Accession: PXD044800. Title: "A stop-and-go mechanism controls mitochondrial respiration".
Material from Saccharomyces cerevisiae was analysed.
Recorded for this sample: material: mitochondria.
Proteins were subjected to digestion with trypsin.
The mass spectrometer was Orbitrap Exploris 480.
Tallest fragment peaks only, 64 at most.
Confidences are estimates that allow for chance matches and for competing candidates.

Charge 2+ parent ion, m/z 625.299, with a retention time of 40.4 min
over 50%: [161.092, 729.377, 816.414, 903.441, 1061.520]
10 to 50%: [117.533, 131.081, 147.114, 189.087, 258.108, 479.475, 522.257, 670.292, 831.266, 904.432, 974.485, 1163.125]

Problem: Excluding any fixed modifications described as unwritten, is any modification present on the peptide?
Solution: None.

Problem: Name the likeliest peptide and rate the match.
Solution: TSSASSPQDLEK
Posterior probability: 99%

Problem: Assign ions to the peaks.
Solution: 147.114 [y_1], 729.377 [y_6], 816.414 [y_7], 903.441 [y_8], 974.485 [y_9], 1061.520 [y_10], 189.087 [b_2], 522.257 [y_10-H2O^2+], 258.108 [b_3-H2O], 161.092 [a_2]

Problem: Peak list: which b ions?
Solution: b2.